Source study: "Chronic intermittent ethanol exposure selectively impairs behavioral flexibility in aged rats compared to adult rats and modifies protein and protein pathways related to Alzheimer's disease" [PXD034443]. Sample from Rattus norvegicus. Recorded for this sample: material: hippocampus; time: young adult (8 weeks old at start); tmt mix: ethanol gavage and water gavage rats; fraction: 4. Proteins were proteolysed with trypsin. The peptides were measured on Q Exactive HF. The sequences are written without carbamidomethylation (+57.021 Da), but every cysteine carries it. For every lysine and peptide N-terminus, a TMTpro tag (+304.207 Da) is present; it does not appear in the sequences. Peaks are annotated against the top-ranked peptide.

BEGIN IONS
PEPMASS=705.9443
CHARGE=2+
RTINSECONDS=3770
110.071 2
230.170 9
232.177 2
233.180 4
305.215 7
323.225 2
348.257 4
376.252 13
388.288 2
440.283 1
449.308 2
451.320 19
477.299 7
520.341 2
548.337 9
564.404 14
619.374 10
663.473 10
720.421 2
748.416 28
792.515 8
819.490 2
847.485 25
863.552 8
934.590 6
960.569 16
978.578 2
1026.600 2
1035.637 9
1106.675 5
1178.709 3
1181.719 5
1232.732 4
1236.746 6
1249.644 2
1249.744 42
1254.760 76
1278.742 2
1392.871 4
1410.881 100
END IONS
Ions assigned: 451.320 = y1 +K | 564.404 = y2 +L | 663.473 = y3 +V | 792.515 = y4 +E | 863.552 = y5 +A | 934.590 = y6 +A | 1035.637 = y7 +T | 376.252 = b1 +A | 477.299 = b2 +T | 548.337 = b3 +A | 619.374 = b4 +A | 748.416 = b5 +E | 847.485 = b6 +V | 960.569 = b7 +L | 348.257 = a1 | 449.308 = a2 | 520.341 = a3 | 720.421 = a5 | 819.490 = a6 | 1410.881 = precursor | 305.215 = whole tag
Best match: ATAAEVLK
ID confidence: secure
Also possible: -
Modified residues: only the fixed ones; Theoretical neutral mass: 1409.8739 Da; Precursor error: +0.1 ppm; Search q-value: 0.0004; Observed mass: 1409.874 Da; Stretches of unproven order: none